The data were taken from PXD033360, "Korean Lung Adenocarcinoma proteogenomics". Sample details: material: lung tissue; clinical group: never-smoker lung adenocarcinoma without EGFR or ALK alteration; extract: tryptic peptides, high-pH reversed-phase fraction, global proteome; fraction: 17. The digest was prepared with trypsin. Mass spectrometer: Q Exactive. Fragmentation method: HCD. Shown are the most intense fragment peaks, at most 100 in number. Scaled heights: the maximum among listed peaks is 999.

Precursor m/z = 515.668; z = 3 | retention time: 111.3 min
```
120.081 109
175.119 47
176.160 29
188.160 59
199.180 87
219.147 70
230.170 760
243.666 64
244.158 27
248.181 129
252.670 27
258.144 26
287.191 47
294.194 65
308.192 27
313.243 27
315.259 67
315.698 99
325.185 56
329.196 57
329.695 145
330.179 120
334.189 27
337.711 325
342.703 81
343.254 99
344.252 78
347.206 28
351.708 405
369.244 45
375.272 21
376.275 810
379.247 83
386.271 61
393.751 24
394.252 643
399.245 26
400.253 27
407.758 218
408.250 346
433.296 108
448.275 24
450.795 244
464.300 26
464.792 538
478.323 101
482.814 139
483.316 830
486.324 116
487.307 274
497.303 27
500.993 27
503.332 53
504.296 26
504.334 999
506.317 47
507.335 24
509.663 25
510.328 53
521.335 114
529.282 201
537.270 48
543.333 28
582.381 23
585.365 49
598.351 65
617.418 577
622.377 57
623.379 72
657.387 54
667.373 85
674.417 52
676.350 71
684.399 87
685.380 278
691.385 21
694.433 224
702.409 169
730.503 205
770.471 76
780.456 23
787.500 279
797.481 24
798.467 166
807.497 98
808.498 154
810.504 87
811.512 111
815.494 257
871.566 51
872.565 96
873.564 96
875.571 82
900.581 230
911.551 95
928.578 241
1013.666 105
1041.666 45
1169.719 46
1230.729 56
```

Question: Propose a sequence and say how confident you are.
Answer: (+229.16)-RQTSILIQK(+229.16)
Match confidence: very strong, 99%

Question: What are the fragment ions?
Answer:
230.17 → cleaved tag
244.16 → y_2-NH3(2+)
252.67 → y_2(2+)
308.19 → b_3(2+)
342.70 → b_4-H2O(2+)
351.71 → b_4(2+)
376.28 → y_1
386.27 → b_1
399.25 → b_5-H2O(2+)
408.25 → b_5(2+)
464.79 → b_6(2+)
486.32 → y_2-H2O
487.31 → y_2-NH3
497.30 → b_2-NH3
504.33 → y_2
507.34 → y_7-H2O(2+)
509.66 → parent-H2O(3+)
521.34 → b_7(2+)
585.37 → b_8(2+)
598.35 → b_3-NH3
617.42 → y_3
674.42 → a_4
684.40 → b_4-H2O
685.38 → b_4-NH3
702.41 → b_4
730.50 → y_4
787.50 → a_5
797.48 → b_5-H2O
798.47 → b_5-NH3
815.49 → b_5
900.58 → a_6
911.55 → b_6-NH3
928.58 → b_6
1013.67 → a_7
1041.67 → b_7
1169.72 → b_8

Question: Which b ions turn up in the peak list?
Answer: b1, b3, b4, b5, b6, b7 and b8.